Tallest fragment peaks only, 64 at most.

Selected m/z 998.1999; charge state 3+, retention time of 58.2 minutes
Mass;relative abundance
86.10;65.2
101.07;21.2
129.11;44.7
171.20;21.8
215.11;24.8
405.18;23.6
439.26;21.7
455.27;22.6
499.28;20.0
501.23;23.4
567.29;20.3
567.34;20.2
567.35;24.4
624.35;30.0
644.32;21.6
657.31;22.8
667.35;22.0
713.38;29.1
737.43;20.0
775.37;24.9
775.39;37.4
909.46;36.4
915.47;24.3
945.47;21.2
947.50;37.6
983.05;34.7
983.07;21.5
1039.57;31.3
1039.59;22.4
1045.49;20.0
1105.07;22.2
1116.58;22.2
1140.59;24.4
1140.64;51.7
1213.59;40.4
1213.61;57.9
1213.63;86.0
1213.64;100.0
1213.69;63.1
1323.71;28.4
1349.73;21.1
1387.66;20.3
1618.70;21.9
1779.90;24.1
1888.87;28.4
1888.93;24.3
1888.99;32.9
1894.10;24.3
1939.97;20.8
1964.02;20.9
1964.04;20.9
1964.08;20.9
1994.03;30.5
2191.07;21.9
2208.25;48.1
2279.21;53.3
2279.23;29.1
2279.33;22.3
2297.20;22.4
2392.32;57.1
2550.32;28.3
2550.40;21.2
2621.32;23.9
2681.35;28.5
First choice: VDVQSALAMLAPVWGLKPLLDIDEATAR - 90%
Modified residues: none
Chemical formula: C135H222N34O40S
Theoretical neutral mass: 2991.6103 Da
Residues the ladder does not order: V1-D2, V3-L7, A8-M9, A11-K17, L19-D21, I22-A25, T26-R28
Identified fragments:
mz,ion
86.10,L/I immonium
215.11,b2
439.26,internal-PLLD
713.38,b7
775.39,y7
915.47,b9
983.05,y18++
1039.59,y19++
1116.58,y10
1140.64,y21++
1213.64,y11
1323.71,b25++

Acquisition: organism=Streptomyces globisporus. Sample conditions: material: mycelium; setting: rhizosphere isolate of wild medicinal plants; medium: ISP-4 broth; time: 3 days growth; extract: intracellular proteins, tryptic digest. Protease used: trypsin. Which instrument? TripleTOF 5600.